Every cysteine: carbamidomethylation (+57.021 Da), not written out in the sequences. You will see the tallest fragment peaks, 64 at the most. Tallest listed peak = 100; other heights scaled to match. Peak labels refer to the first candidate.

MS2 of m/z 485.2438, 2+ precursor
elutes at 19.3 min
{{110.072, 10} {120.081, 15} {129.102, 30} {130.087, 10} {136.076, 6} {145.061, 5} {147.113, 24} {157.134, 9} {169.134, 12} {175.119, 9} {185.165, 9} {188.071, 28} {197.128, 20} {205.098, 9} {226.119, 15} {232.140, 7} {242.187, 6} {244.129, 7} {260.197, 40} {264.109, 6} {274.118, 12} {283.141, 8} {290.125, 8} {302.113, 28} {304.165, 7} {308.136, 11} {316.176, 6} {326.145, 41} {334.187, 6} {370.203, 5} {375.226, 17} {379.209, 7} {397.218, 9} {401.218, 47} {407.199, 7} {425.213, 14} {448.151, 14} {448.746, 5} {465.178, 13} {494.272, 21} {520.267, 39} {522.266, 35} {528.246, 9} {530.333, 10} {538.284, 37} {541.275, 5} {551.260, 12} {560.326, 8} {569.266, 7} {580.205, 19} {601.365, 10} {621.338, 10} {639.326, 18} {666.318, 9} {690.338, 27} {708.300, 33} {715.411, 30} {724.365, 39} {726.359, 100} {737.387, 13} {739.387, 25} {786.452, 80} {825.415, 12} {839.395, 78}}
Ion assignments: 205.098 -> y1 +W, 304.165 -> y2 +V, 401.218 -> y3 +P, 538.284 -> y4 +H, 639.326 -> y5 +T, 726.359 -> y6 +S, 825.415 -> y7 +V, 145.061 -> b2 +GS, 244.129 -> b3 +V, 569.266 -> b6 +STH, 666.318 -> b7 +P, 520.267 -> y4-H2O, 226.119 -> b3-H2O, 551.260 -> b6-H2O, 541.275 -> a6, 308.136 -> int(STH-H2O), 326.145 -> int(STH), 334.187 -> int(HPV), 425.213 -> int(VSTH), 110.072 -> immonium H
Interpretation: GSVSTHPVW, probability 0.99
Calculated mass: 968.4716 Da | Observed mass: 968.473 Da | Order not fixed by the main ion series: G1-S2

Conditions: Organism(s): Polytomella sp. SAG 198.80. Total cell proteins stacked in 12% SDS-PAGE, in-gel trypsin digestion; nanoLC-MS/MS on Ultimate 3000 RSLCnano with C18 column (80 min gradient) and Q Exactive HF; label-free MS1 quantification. Recorded for this sample: strain: SAG 198.80; material: cells; medium: HBP medium with butyrate (1 gC/L); time: exponential growth phase. Proteins were digested with trypsin. The peptides were measured on Q Exactive HF.